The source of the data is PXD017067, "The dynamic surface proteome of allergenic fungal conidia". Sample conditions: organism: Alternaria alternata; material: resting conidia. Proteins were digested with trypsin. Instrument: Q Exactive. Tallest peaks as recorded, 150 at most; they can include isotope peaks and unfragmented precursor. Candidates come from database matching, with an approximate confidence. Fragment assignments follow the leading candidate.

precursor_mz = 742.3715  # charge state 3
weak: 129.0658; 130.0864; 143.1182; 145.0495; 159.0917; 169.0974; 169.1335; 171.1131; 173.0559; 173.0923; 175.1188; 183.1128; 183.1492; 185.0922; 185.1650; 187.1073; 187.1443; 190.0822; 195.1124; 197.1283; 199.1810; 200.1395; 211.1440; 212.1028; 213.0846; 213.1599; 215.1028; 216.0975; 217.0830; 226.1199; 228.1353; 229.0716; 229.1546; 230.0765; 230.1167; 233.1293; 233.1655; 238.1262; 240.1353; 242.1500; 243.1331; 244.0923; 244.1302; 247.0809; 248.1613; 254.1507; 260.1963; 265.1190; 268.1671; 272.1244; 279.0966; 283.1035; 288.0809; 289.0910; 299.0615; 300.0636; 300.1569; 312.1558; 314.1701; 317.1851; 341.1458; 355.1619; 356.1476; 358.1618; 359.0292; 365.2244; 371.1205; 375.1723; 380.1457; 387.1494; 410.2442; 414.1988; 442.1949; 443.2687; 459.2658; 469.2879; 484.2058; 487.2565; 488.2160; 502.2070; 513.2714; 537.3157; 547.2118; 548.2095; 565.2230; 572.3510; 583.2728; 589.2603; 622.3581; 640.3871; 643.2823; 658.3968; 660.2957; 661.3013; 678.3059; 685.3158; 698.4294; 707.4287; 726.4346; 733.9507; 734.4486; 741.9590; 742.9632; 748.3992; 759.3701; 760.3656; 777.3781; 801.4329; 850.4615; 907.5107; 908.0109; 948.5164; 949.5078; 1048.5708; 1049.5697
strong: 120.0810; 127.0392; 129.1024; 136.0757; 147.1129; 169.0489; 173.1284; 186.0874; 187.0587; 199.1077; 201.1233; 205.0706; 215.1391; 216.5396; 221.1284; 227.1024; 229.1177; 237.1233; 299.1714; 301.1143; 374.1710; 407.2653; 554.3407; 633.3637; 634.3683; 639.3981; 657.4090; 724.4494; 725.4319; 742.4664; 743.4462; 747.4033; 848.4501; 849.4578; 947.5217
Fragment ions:
- 120.08: immonium F
- 129.10: y1-H2O
- 130.09: y1-NH3
- 136.08: immonium Y
- 147.11: y1
- 237.12: a2
- 238.13: a2 iso1
- 260.20: y2
- 265.12: b2
- 272.12: internal-VGD
- 288.08: internal-GDD
- 299.17: internal-GQI
- 301.11: internal-DGQ
- 317.19: y5++
- 341.15: internal-NPE
- 374.17: internal-PEF
- 375.17: internal-PEF iso1
- 380.15: b3
- 387.15: internal-VGDD
- 407.27: y3
- 414.20: internal-DGQI
- 442.19: internal-TNPE
- 487.26: internal-PEFI
- 488.22: internal-NPEF
- 547.21: b5-H2O
- 565.22: b5
- 633.36: y5
- 634.37: y5 iso1
- 660.30: b6-H2O
- 661.30: b6-H2O iso1
- 678.31: b6
- 747.40: y6
- 759.37: b7-H2O
- 777.38: b7
- 848.45: y7
- 849.46: y7 iso1
- 850.46: y7 iso2
- 947.52: y8
- 1048.57: y9
- 1049.57: y9 iso1
Candidate: TYDGQIVGDDLTVTNPEFIK (99%)
Modifications: none | Theoretical neutral mass: 2224.0899 Da | Explained intensity: 35% | Cleavages seen: 13 of 19 | Order taken from the database: T1-Y2, G4-Q5, G8-L11, P16-E17